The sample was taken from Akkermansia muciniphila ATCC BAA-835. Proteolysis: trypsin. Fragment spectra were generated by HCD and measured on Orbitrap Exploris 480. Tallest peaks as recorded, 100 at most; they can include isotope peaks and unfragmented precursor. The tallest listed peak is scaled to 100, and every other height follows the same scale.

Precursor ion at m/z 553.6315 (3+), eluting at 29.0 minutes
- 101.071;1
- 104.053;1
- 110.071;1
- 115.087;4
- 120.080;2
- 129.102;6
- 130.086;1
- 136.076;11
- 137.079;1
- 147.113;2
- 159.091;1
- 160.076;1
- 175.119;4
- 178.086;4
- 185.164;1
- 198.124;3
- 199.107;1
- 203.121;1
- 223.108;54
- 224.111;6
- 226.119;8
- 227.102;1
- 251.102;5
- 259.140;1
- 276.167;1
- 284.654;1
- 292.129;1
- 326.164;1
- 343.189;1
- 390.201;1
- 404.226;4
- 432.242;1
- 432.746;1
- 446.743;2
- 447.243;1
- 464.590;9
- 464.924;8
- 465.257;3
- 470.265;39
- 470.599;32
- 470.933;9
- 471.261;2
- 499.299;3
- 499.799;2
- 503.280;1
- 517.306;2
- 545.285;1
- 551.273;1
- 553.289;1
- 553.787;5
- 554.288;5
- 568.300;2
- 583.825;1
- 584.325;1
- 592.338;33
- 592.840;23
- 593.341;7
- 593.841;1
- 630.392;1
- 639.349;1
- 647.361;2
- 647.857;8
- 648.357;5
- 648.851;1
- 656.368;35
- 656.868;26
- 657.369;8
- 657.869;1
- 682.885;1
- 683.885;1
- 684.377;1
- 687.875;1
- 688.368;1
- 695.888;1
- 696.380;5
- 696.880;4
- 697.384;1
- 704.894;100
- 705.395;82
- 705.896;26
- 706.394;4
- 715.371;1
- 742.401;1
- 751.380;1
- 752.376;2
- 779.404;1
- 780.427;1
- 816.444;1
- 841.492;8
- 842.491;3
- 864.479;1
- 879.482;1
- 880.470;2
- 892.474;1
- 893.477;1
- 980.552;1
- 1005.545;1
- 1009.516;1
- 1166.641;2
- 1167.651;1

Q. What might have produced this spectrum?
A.
1. SYPQWRPNLLQTR | 0.99

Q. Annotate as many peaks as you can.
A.
| m/z | ion |
|---|---|
| 175.119 | y1 |
| 276.167 | y2 |
| 404.226 | y3 |
| 517.306 | y4 |
| 630.392 | y5 |
| 841.492 | y7 |
| 499.299 | y8²⁺ |
| 592.338 | y9²⁺ |
| 656.368 | y10²⁺ |
| 704.894 | y11²⁺ |
| 470.265 | y11³⁺ |
| 251.102 | b2 |
| 259.140 | y2-NH3 |
| 1166.641 | y9-NH3 |
| 583.825 | y9-NH3²⁺ |
| 647.361 | y10-H2O²⁺ |
| 647.857 | y10-NH3²⁺ |
| 695.888 | y11-H2O²⁺ |
| 696.380 | y11-NH3²⁺ |
| 223.108 | a2 |
| 198.124 | PQ-CO internal |
| 226.119 | PQ internal |
| 343.189 | WR internal |
| 568.300 | PQWR internal |
| 101.071 | imm Q |
| 136.076 | imm Y |
| 159.091 | imm W |
| 137.079 | imm Y 13C |
| 224.111 | a2 13C |
| 470.599 | y11³⁺ 13C |
| 470.933 | y11³⁺ 13C2 |
| 499.799 | y8²⁺ 13C |
| 584.325 | y9-NH3²⁺ 13C |
| 592.840 | y9²⁺ 13C |
| 593.341 | y9²⁺ 13C2 |
| 593.841 | y9²⁺ 13C3 |
| 648.357 | y10-NH3²⁺ 13C |
| 656.868 | y10²⁺ 13C |
| 657.369 | y10²⁺ 13C2 |
| 657.869 | y10²⁺ 13C3 |
| 696.880 | y11-NH3²⁺ 13C |
| 697.384 | y11-NH3²⁺ 13C2 |
| 705.395 | y11²⁺ 13C |
| 705.896 | y11²⁺ 13C2 |
| 706.394 | y11²⁺ 13C3 |
| 842.491 | y7 13C |
| 1167.651 | y9-NH3 13C |